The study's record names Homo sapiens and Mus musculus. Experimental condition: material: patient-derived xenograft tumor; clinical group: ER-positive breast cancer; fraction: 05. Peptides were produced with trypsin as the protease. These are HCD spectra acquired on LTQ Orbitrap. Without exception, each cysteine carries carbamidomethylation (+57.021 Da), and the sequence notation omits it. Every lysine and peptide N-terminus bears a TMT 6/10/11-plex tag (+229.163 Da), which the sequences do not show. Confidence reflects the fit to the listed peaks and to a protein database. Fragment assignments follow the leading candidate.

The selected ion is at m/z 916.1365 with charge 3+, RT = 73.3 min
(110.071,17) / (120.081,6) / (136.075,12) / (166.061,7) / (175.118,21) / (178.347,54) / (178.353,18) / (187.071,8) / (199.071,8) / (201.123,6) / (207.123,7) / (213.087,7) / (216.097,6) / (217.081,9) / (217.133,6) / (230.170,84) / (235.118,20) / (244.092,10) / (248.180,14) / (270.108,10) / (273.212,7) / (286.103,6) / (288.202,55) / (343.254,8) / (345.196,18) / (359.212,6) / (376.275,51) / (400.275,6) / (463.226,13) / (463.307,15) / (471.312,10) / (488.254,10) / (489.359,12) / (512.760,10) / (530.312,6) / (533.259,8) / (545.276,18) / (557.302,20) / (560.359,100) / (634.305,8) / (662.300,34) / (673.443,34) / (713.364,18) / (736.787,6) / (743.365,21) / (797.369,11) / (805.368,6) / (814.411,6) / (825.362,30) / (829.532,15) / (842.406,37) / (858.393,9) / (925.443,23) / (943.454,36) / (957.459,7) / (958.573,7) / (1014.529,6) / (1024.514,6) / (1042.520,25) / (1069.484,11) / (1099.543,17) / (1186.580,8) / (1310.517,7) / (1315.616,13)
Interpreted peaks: 376.275 (y1+ +K), 463.307 (y2+ +S), 560.359 (y3+ +P), 673.443 (y4+ +L), 829.532 (y6+ +GV), 958.573 (y7+ +E), 359.212 (b1+ +E), 488.254 (b2+ +E), 545.276 (b3+ +G), 713.364 (b5+ +PA), 842.406 (b6+ +E), 943.454 (b7+ +T), 1042.520 (b8+ +V), 1099.543 (b9+ +G), 1186.580 (b10+ +S), 1315.616 (b11+ +E), 925.443 (b7-H2O+), 1024.514 (b8-H2O+), 814.411 (a6+), 1014.529 (a8+), 230.170 (whole tag)
Rank 1: EEGPAETVGSEASDTVEGVLPSK
Confidence: 99%
Runners-up: none in contention
Formula: C111[13C]8H194N26[15N]2O45
Precursor mass error: -3.1 ppm
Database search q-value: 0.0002
Taxon: Homo sapiens
Residues whose order the peaks leave open: P4-A5, A12-V16, G18-V19